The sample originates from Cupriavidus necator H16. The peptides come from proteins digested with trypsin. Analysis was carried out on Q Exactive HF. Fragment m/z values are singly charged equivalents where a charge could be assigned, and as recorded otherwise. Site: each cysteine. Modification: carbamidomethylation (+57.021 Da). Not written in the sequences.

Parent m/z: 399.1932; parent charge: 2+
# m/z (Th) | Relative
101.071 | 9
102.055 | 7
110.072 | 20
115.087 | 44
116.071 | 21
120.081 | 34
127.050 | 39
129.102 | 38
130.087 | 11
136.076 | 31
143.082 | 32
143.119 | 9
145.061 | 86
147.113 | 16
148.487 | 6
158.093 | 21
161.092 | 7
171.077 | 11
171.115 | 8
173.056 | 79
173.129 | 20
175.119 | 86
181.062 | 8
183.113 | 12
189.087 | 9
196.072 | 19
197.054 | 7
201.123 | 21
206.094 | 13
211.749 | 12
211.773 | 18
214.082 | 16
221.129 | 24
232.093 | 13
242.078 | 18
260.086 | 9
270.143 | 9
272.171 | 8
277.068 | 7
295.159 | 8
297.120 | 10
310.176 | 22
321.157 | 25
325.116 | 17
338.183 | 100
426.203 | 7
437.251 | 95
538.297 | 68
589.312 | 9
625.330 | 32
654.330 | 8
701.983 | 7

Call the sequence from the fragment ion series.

With m/z 399.1932 and charge 2+, the precursor has a neutral mass of 796.372 Da.

The y ions, taken from the C-terminus, build up from water plus a proton (19.018):
y1 175.119: +156.101 = R
y2 338.183: +163.064 = Y
y3 437.251: +99.068 = V
y4 538.297: +101.046 = T
y5 625.330: +87.033 = S
Step from the final y ion to the whole peptide (MH+): 172.05 = a gap that fits D + G (order open)

From the N-terminus, the b series, with one proton (1.007) as its origin:
b2 173.056: +172.049 = a gap that fits D + G (order open)
b3 260.086: +87.030 = S

These singly charged ions give only part of the sequence: [gap 172.049]STVYR.

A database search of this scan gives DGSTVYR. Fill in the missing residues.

The gap of 172.049 is DG, calculated 172.048.
The peptide's calculated mass is 796.372 Da.

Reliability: very high, 99%
Marked peaks: 136.076 [Imm-Y], 145.061 [a2], 158.093 [y1-NH3], 161.092 [internal ST-CO], 171.077 [internal ST-H2O], 173.056 [b2], 173.129 [internal TV-CO], 175.119 [y1], 183.113 [internal TV-H2O], 189.087 [internal ST], 201.123 [internal TV], 232.093 [a3], 242.078 [b3-H2O], 260.086 [b3], 321.157 [y2-NH3], 338.183 [y2], 437.251 [y3], 538.297 [y4], 625.330 [y5]